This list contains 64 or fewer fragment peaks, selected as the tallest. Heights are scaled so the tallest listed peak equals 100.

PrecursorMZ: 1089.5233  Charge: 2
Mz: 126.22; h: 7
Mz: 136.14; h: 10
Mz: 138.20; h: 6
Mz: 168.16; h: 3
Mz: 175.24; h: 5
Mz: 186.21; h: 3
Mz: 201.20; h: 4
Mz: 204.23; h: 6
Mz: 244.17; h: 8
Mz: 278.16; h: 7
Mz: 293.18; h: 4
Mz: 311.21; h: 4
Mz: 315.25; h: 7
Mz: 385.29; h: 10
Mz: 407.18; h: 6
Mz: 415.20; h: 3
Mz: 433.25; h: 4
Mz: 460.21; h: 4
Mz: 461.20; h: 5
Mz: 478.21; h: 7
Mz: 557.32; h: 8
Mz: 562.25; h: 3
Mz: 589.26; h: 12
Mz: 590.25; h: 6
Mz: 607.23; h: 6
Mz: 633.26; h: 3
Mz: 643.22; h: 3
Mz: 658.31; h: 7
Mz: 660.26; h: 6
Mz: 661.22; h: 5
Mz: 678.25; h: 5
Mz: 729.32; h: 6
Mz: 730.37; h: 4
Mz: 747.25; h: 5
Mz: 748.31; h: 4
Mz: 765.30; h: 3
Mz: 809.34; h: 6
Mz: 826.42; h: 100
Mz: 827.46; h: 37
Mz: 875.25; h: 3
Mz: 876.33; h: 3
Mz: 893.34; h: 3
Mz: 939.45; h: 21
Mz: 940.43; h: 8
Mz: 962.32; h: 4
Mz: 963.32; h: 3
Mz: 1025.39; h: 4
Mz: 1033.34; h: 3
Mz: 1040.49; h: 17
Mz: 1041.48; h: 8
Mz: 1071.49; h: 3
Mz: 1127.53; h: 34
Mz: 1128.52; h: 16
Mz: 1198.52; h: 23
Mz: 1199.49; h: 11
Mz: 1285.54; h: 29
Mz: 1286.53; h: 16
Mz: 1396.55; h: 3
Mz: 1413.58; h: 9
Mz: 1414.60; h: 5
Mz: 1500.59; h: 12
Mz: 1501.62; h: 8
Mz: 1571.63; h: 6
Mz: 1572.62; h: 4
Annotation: y7 826.42, y7 isotope 827.46, y10 1127.53, y12 1285.54, y11 1198.52, y8 939.45, y9 1040.49, y10 isotope 1128.52, y12 isotope 1286.53, y14 1500.59, b5-18 589.26, y11 isotope 1199.49, y3 385.29, imm. Y 136.14, y13 1413.58, y8 isotope 940.43, y14 isotope 1501.62, y4 557.32, y9 isotope 1041.48, y5 658.31, b4 478.21, y7-17 809.34, b5 607.23, y6 729.32, b6-18 660.26, y15 1571.63, b7-18 747.25, y1 175.24, b4-17 461.20, y13 isotope 1414.60, b6 678.25, b2 201.20, b4-18 460.21, y15 isotope 1572.62, b9-18 962.32, b8 893.34, b8-18 875.25, b7 765.30, y13-17 1396.55, y12(2+) 643.22, b10-18 1033.34
Peptide matches:
#1 EAYNEASQSASTLPATD[Carbamidomethyl]PIR (0.90)
Mods: carbamidomethylation on D17 | Chemical formula: C91H144N26O36 | Monoisotopic mass: 2177.0237 Da | Mass error: +3.9 ppm | Intensity explained: 82% | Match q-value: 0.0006 | Source protein: 14-3-3 domain-containing protein (A0A913XGI1) | Location: 151-170 | Species: Exaiptasia diaphana

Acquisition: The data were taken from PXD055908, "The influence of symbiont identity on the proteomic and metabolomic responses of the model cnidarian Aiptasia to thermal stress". Sample origin: Exaiptasia diaphana. Conditions of this sample: material: host tissue fraction (symbionts removed). Proteolysis was carried out with trypsin. Precursors were fragmented using HCD; instrument: Orbitrap Fusion Lumos. Fragments were measured at unit resolution, so match them within 0.5 m/z.